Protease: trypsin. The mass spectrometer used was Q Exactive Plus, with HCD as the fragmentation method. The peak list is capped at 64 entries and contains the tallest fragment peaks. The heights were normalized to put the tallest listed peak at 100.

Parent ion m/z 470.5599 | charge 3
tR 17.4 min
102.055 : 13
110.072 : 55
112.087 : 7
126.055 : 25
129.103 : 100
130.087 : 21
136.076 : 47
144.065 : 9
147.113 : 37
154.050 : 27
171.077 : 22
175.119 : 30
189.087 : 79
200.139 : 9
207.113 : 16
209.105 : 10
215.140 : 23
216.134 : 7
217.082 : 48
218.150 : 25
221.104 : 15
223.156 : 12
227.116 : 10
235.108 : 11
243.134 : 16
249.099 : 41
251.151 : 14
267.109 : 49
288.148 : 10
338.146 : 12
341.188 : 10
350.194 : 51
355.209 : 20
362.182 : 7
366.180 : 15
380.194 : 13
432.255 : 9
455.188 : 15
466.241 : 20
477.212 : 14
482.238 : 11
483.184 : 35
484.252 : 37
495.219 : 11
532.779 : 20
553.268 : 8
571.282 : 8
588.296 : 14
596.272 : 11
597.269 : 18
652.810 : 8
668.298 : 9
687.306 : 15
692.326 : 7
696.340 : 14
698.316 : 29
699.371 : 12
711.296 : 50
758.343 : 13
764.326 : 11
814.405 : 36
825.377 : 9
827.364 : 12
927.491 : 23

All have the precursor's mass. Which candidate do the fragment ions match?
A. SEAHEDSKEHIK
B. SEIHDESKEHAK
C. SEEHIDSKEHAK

Option C. Count the b and y ions that match: 2 for A, 8 for B and 12 for C.

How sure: 0.99
Marked peaks: immonium E 102.055, immonium H 110.072, y1-H2O 129.103, y1-NH3 130.087, y1 147.113, a2 189.087, y2-H2O 200.139, HA internal 209.105, SK internal 216.134, b2 217.082, y2 218.150, HI-CO internal 223.156, EH-H2O internal 249.099, HI internal 251.151, EH internal 267.109, EHA internal 338.146, y6-H2O(2+) 341.188, y6(2+) 350.194, y3 355.209, EHI-H2O internal 362.182, HID internal 366.180, EHI internal 380.194, a4 455.188, y4-H2O 466.241, SKEH internal 482.238, b4 483.184, y4 484.252, EHID internal 495.219, y9(2+) 532.779, y10-H2O(2+) 588.296, b5 596.272, y11-H2O(2+) 652.810, b6 711.296, y7 814.405, y8 927.491